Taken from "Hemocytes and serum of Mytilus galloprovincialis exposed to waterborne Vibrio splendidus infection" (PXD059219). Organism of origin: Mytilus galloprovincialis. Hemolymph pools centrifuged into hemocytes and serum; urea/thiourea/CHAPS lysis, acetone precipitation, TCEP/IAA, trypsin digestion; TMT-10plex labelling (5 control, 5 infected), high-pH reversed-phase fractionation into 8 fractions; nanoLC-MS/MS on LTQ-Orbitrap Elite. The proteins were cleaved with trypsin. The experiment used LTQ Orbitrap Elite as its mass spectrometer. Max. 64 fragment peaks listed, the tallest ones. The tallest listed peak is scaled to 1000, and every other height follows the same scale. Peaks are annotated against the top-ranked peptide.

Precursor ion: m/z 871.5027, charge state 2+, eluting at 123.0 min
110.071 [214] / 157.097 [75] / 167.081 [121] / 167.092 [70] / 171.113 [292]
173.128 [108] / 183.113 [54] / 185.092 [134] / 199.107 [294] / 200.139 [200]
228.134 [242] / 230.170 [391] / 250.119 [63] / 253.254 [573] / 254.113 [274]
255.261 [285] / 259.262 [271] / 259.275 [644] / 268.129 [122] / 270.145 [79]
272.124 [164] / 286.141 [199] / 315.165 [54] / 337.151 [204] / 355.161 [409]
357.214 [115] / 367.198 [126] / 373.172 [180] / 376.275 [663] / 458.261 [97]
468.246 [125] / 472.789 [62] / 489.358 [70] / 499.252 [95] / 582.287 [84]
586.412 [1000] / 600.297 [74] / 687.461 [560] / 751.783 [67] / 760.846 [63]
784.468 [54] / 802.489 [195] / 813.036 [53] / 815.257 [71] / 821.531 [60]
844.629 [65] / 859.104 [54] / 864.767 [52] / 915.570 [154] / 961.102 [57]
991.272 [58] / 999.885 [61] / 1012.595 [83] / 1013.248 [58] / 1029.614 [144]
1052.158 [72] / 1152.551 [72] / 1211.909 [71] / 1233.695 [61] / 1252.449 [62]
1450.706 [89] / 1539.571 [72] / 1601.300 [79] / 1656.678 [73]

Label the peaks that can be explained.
[(157.097, "int. PS-28"), (167.081, "int. PS-18"), (171.113, "a2"), (185.092, "int. PS"), (199.107, "b2"), (200.139, "int. IN-28"), (228.134, "int. IN"), (230.170, "tag ion"), (254.113, "int. PSS-18"), (268.129, "b3-18"), (272.124, "int. PSS"), (286.141, "b3"), (315.165, "int. SIN"), (355.161, "b4-18"), (373.172, "b4"), (376.275, "y1"), (468.246, "b5-18"), (489.358, "y2"), (499.252, "int. PSSIN"), (582.287, "b6-18"), (586.412, "y3"), (600.297, "b6"), (687.461, "y4"), (802.489, "y5"), (915.570, "y6"), (1012.595, "y7-17"), (1029.614, "y7")]

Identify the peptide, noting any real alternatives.
TPSSININLDTPIK(tmt) 99%

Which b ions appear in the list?
b2, b3, b4 and b6.

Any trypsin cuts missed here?
It has none.